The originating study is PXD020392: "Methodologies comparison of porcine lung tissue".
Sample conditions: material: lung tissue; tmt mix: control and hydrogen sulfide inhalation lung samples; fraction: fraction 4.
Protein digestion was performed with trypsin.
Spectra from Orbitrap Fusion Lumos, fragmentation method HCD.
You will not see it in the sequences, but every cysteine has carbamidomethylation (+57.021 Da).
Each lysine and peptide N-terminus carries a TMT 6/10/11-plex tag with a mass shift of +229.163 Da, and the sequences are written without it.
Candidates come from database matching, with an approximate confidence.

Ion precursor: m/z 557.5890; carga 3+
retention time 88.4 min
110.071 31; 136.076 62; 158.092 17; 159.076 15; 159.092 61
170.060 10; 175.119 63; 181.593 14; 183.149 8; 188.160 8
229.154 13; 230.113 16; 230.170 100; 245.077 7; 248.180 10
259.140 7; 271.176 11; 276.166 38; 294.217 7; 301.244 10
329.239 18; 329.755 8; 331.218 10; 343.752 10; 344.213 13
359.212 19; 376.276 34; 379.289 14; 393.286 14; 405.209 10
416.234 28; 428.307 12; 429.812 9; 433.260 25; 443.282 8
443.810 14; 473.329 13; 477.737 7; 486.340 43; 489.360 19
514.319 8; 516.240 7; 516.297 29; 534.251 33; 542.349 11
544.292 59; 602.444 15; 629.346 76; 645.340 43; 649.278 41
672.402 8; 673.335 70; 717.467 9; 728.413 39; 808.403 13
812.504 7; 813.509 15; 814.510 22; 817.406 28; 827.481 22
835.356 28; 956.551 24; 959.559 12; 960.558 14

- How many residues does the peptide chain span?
  The peptide is 11 residues long.

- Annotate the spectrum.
  175.119 (y1 +R), 276.166 (y2 +T), 405.209 (y3 +E), 534.251 (y4 +E), 649.278 (y5 +D), 835.356 (y6 +W), 359.212 (b1 +E), 416.234 (b2 +G), 544.292 (b3 +Q), 673.335 (b4 +E), 158.092 (y1-NH3), 259.140 (y2-NH3), 516.240 (y4-H2O), 331.218 (a1), 516.297 (a3), 645.340 (a4), 136.076 (Y immonium), 159.092 (W immonium), 230.170 (tag ion)

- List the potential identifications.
  EGQEYWDEETR
Assignment confidence: 99%
Could also be: none found
Looks chimeric with: VVNCDHDLLK/3 at m/z 557.65, with 376.276 (y1), 428.307 (b2), 489.360 (y2), 542.349 (b3), 602.444 (y3), 717.467 (y4), 817.406 (b5)